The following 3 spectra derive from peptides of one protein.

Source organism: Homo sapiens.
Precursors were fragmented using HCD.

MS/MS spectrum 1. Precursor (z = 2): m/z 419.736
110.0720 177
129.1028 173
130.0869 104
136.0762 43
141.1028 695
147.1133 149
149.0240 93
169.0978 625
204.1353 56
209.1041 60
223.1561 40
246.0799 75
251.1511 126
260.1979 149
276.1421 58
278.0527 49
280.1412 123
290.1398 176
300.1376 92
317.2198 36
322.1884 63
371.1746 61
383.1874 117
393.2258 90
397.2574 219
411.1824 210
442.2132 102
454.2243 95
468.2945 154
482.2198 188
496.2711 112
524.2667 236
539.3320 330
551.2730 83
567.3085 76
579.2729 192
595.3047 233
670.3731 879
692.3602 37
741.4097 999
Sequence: PAMAAHLK (confidence 0.99)
Peak identities: 110.0720 -> immonium H; 129.1028 -> y1-H2O; 130.0869 -> y1-NH3; 141.1028 -> a2; 147.1133 -> y1; 169.0978 -> b2; 209.1041 -> internal AH; 223.1561 -> internal HL-CO; 251.1511 -> internal HL; 260.1979 -> y2; 280.1412 -> internal AAH; 290.1398 -> b6^2+; 300.1376 -> b3; 322.1884 -> internal AHL; 371.1746 -> b4; 393.2258 -> internal AAHL; 397.2574 -> y3; 411.1824 -> internal MAAH; 442.2132 -> b5; 468.2945 -> y4; 539.3320 -> y5; 579.2729 -> b6; 670.3731 -> y6; 692.3602 -> b7; 741.4097 -> y7

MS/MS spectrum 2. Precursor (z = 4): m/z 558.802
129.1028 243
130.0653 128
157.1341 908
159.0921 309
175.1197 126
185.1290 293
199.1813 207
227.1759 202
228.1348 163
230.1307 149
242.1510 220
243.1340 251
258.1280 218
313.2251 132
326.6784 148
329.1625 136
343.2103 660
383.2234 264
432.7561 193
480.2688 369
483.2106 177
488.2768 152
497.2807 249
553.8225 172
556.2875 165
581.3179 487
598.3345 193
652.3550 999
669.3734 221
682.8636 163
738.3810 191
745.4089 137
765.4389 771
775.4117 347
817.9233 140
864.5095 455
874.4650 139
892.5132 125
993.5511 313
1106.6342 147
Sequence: AIGVAWAAQEELEVIATHPAR (confidence 0.99)
Peak identities: 157.1341 -> a2; 159.0921 -> immonium W; 175.1197 -> y1; 185.1290 -> b2; 228.1348 -> internal GVA; 242.1510 -> b3; 243.1340 -> internal EL; 326.6784 -> y6^2+; 329.1625 -> internal AWA; 343.2103 -> y3; 383.2234 -> y7^2+; 432.7561 -> y8^2+; 480.2688 -> y4; 488.2768 -> y9-H2O^2+; 497.2807 -> y9^2+; 553.8225 -> y10^2+; 581.3179 -> y5; 598.3345 -> b6; 652.3550 -> y6; 669.3734 -> b7; 682.8636 -> y12^2+; 738.3810 -> y13-NH3^2+; 765.4389 -> y7; 817.9233 -> y15^2+; 864.5095 -> y8; 993.5511 -> y9; 1106.6342 -> y10

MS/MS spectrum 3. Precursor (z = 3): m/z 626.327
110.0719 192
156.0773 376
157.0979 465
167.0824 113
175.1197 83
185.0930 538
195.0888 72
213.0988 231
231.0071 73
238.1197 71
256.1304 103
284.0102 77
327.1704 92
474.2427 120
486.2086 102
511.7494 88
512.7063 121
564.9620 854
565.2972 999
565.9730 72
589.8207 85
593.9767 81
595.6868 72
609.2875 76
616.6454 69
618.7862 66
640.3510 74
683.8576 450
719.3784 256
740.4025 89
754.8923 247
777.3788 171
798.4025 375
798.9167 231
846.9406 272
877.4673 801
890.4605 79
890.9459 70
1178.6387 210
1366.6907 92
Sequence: PSPSAASTTSIPRPQSVGH (confidence 0.99)
Peak identities: 110.0719 -> immonium H; 156.0773 -> y1; 157.0979 -> a2; 167.0824 -> b2-H2O; 185.0930 -> b2; 195.0888 -> y2-H2O; 213.0988 -> y2; 238.1197 -> internal PSA-H2O; 256.1304 -> internal PSA; 327.1704 -> internal PSAA; 564.9620 -> y17^3+; 565.2972 -> y17^3+ isotope; 589.8207 -> y11^2+; 593.9767 -> y18^3+; 640.3510 -> y12^2+; 683.8576 -> y13^2+; 719.3784 -> y14^2+; 754.8923 -> y15^2+; 798.4025 -> y16^2+; 846.9406 -> y17^2+; 877.4673 -> y8; 890.4605 -> y18^2+; 1178.6387 -> y11; 1366.6907 -> y13

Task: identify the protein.
Vitrin (VIT, Q6UXI7).

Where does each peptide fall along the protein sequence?
PSPSAASTTSIPRPQSVGH (203-221), PAMAAHLK (612-619), AIGVAWAAQEELEVIATHPAR (625-645).

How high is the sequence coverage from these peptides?
48 of 678 residues, which is 7%.